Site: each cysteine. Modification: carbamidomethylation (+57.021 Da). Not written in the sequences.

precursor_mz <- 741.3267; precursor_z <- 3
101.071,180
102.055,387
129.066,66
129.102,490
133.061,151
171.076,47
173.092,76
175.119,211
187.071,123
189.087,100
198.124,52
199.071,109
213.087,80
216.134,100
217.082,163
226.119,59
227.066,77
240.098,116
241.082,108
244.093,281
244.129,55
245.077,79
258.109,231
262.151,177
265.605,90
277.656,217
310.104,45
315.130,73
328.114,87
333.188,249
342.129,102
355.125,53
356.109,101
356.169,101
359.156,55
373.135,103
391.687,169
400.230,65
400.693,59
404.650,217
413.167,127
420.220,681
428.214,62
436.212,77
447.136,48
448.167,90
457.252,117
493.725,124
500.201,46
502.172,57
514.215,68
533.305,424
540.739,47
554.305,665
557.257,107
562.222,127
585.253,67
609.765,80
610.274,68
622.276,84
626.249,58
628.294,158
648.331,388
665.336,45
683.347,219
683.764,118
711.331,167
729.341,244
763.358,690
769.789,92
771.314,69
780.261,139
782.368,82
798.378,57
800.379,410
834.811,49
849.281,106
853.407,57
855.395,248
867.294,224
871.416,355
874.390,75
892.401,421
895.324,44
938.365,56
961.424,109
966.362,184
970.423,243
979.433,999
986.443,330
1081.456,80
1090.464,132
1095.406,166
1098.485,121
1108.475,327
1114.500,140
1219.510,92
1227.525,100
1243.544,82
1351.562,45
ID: KSPDEATAADQESEDDLSASR (confidence 0.99)
Bond coverage: 18 of 20
Observed mass: 2220.958 Da
Fragment annotation:
101.071: Imm-Q
102.055: Imm-E
173.092: internal-AT
175.119: y1
187.071: internal-AD
189.087: internal-ES-CO
198.124: b2-H2O
199.071: internal-ES-H2O
213.087: internal-PD
216.134: b2
217.082: internal-ES
226.119: internal-ATA-H2O
227.066: internal-DE-H2O
240.098: internal-QE-H2O
244.093: internal-DQ
244.129: internal-ATA
245.077: internal-DE
258.109: internal-QE
262.151: y2
315.130: internal-ADQ
333.188: y3
342.129: internal-PDE
355.125: internal-DQE-H2O
356.169: b7-H2O++
359.156: internal-TAAD
373.135: internal-DQE
391.687: b8-H2O++
400.693: b8++
413.167: internal-PDEA
420.220: y4
428.214: b4
436.212: b9++
447.136: internal-SEDD
493.725: b10++
514.215: internal-PDEAT
533.305: y5
557.257: b5
585.253: internal-PDEATA
609.765: y11-H2O++
622.276: b12++
628.294: b6
648.331: y6
711.331: b7-H2O
729.341: b7
763.358: y7
782.368: b8-H2O
800.379: b8
853.407: b9-H2O
871.416: b9
874.390: y8-H2O
892.401: y8
961.424: y9-H2O
979.433: y9
986.443: b10
1090.464: y10-H2O
1108.475: y10
1114.500: b11
1219.510: y11-NH3
1243.544: b12
1351.562: y12

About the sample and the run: Organism(s): Homo sapiens. These are HCD spectra.